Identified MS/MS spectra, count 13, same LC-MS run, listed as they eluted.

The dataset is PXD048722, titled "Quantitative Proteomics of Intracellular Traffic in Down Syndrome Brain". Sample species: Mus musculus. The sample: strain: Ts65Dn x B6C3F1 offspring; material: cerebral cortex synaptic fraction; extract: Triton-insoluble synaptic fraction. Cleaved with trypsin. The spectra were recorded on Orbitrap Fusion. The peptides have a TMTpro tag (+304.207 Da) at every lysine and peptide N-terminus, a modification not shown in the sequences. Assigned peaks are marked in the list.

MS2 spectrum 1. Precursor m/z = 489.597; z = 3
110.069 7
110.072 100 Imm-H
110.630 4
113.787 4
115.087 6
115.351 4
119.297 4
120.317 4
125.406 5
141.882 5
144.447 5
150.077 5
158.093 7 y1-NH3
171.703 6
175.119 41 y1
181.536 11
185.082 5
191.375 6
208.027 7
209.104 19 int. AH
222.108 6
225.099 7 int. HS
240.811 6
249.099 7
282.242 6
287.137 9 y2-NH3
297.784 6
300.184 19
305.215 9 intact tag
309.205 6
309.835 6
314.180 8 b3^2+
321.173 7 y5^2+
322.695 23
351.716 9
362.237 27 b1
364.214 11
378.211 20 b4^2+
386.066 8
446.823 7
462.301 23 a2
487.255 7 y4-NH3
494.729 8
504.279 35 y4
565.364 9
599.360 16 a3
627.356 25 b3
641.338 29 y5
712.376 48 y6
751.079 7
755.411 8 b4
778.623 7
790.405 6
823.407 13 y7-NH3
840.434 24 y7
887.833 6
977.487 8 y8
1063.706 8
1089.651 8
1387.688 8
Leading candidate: GQHQAHSLER - 0.99
Formula: C55[13C]7H100N20[15N]2O19 | Share of listed intensity explained: 64% | Protein match: Myelin proteolipid protein (Plp1, P60202) | Taxon: Mus musculus

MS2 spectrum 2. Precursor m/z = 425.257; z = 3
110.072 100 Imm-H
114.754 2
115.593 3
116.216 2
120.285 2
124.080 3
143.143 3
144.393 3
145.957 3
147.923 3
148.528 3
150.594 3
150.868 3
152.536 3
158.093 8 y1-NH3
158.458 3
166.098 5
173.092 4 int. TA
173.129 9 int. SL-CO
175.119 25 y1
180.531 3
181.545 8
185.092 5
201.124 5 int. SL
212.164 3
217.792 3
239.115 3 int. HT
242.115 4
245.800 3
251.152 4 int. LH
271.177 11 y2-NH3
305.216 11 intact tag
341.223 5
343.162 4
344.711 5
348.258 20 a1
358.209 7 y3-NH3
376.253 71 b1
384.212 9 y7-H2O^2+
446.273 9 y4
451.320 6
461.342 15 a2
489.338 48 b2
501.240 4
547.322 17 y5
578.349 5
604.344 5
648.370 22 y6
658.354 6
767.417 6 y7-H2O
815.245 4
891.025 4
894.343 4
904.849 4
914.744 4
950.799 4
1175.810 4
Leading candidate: ALHTTASLR - 0.99
Formula: C49[13C]7H97N15[15N]2O16 | Share of listed intensity explained: 74% | Protein match: OX-2 membrane glycoprotein (Cd200, O54901) | Taxon: Mus musculus

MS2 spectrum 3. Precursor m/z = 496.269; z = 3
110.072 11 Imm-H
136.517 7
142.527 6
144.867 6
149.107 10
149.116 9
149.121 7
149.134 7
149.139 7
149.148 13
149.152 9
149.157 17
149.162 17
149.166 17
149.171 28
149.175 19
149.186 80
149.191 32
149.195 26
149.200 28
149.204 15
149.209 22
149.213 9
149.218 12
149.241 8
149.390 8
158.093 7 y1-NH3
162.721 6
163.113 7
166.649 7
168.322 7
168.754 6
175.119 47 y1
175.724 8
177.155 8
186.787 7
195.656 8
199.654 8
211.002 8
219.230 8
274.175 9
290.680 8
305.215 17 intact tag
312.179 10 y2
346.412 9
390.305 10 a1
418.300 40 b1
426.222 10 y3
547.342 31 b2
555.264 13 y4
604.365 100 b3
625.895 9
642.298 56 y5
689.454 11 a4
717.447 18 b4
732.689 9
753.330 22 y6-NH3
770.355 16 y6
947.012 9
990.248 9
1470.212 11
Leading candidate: LEGLQSENHR - 0.99
Formula: C56[13C]7H104N18[15N]2O21 | Share of listed intensity explained: 42% | Protein match: Gamma-aminobutyric acid type B receptor subunit 2 (Gabbr2, Q80T41) | Taxon: Mus musculus

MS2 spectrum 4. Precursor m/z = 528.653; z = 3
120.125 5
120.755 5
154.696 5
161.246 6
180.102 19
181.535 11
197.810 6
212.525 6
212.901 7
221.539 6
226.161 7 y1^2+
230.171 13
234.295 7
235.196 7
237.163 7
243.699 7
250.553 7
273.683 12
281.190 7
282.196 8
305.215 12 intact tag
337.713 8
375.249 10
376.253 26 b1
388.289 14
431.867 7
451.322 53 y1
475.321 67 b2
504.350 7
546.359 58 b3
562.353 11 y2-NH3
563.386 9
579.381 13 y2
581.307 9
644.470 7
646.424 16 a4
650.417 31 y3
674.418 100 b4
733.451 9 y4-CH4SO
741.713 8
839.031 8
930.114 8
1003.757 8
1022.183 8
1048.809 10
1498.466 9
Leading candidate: AVAQLM[Oxidation]AQK - 0.99
Formula: C57[13C]14H124N14[15N]4O19S | Share of listed intensity explained: 59% | Protein match: 3-oxoacyl-[acyl-carrier-protein] reductase (Cbr4, Q91VT4) | Taxon: Mus musculus

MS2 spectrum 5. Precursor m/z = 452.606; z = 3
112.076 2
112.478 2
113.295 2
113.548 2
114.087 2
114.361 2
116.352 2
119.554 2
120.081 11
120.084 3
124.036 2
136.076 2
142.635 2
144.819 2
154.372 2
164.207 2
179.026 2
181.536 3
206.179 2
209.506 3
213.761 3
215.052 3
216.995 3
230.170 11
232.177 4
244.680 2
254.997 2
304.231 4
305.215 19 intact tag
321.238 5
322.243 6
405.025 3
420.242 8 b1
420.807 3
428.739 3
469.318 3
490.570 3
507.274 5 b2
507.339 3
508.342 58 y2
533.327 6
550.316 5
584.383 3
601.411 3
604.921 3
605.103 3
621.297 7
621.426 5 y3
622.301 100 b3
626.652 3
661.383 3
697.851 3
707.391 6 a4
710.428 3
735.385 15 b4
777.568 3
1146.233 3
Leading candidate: DSDILGK - 0.95
Formula: C47[13C]14H104N10[15N]4O19 | Share of listed intensity explained: 58%

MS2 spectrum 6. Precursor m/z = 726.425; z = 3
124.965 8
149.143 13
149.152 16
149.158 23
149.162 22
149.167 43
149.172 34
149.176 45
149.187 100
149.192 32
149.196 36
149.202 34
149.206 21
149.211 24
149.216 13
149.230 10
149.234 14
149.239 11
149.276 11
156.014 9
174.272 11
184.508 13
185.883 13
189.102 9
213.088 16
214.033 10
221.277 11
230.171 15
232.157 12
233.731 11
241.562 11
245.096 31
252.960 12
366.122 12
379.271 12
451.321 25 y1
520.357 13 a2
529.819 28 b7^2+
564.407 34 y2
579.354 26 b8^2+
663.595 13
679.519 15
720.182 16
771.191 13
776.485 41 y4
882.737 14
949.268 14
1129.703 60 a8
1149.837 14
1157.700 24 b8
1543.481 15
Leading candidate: SRLQTAPVPM[Oxidation]PDLK - 0.90
Formula: C84[13C]14H167N21[15N]4O27S | Share of listed intensity explained: 23% | Protein match: Microtubule-associated protein tau (Mapt, P10637) | Taxon: Mus musculus

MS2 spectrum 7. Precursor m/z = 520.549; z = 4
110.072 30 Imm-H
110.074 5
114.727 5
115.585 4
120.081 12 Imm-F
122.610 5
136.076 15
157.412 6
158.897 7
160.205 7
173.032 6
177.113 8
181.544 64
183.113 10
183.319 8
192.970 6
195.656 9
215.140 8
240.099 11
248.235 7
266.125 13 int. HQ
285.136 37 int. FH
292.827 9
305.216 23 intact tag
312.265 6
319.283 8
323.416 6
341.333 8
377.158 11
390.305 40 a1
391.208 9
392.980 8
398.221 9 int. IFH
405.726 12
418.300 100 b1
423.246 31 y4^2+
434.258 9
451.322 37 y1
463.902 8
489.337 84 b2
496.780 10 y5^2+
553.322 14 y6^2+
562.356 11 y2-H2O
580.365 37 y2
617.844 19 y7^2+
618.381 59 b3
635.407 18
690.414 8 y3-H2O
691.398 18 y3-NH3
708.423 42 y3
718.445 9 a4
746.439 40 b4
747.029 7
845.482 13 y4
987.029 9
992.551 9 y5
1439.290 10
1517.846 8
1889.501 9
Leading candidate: IAEQVEIFHQEK - 0.99
Formula: C82[13C]14H153N19[15N]4O27 | Share of listed intensity explained: 67% | Protein match: Catenin alpha-2 (Ctnna2, Q61301) | Taxon: Mus musculus

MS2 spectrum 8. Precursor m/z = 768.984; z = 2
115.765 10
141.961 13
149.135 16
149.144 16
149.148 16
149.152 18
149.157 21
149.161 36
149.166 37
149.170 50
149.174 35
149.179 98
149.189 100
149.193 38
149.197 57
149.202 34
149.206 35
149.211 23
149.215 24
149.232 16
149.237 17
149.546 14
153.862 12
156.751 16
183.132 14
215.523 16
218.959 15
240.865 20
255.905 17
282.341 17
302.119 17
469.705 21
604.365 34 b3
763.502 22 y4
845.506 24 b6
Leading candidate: ALDVAALQK - 0.90
Formula: C57[13C]14H123N13[15N]4O19 | Share of listed intensity explained: 8% | Protein match: Transmembrane protein 214 (Tmem214, Q8BM55) | Taxon: Mus musculus

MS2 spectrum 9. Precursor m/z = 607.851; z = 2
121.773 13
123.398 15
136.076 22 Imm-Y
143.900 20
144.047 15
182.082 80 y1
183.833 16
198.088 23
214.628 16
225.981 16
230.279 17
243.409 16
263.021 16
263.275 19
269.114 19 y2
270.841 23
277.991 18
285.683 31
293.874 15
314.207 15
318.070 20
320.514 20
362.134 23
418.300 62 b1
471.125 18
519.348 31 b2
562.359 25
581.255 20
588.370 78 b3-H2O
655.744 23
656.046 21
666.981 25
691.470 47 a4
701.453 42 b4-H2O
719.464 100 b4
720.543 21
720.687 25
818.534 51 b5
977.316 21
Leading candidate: LTSLVQSY - 0.99
Formula: C49[13C]7H92N10[15N]2O17 | Share of listed intensity explained: 48% | Protein match: Regulator of G-protein signaling 7 (Rgs7, O54829) | Taxon: Mus musculus

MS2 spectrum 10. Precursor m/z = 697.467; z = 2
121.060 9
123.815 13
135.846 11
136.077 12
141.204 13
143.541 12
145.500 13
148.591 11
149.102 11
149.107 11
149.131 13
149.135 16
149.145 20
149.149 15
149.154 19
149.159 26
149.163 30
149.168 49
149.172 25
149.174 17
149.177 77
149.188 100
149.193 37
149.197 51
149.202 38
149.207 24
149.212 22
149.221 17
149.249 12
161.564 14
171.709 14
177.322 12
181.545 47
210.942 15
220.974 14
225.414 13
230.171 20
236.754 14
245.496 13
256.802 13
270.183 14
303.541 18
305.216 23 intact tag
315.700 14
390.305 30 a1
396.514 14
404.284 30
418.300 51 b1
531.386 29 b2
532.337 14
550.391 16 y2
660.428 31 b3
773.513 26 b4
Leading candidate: IIELAVK - 0.90
Formula: C53[13C]14H118N10[15N]4O16 | Share of listed intensity explained: 17% | Protein match: Oxidoreductase NAD-binding domain-containing protein 1 (Oxnad1, Q8VE38) | Taxon: Mus musculus

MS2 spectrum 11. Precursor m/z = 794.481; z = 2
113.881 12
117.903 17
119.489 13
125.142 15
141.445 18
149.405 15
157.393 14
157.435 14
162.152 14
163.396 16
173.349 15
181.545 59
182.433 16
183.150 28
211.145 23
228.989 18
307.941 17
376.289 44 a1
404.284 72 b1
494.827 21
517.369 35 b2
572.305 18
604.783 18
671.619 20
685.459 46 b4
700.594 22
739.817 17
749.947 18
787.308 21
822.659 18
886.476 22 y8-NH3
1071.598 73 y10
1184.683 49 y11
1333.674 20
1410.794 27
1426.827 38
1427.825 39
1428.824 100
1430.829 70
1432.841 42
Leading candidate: VLPAPILQYGGR - 0.90
Formula: C68[13C]7H123N17[15N]2O18 | Share of listed intensity explained: 29% | Protein match: Protein argonaute-1 (Ago1, Q8CJG1) | Taxon: Mus musculus

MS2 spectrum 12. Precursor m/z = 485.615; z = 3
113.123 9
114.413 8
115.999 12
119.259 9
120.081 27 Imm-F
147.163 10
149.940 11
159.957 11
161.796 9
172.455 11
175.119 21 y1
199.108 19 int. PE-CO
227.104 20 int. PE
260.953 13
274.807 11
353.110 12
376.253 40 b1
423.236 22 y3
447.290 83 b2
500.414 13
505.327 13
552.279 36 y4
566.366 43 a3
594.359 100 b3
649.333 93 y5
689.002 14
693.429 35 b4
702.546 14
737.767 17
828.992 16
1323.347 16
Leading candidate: AAFVLPEFTR - 0.99
Formula: C63[13C]7H108N14[15N]2O17 | Share of listed intensity explained: 70% | Protein match: Spermidine synthase (Srm, Q64674) | Taxon: Mus musculus

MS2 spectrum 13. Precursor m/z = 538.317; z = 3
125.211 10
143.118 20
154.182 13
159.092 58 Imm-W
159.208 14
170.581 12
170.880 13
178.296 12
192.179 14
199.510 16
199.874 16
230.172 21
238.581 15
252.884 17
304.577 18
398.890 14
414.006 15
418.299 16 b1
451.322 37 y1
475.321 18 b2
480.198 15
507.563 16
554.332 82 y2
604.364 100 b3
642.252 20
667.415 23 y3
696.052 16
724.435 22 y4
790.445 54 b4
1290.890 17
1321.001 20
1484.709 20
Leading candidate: LGEWVGLCK - 0.99
Formula: C62[13C]14H123N13[15N]4O18S | Share of listed intensity explained: 53% | Protein match: Small ribosomal subunit protein eS12 (Rps12, P63323) | Taxon: Mus musculus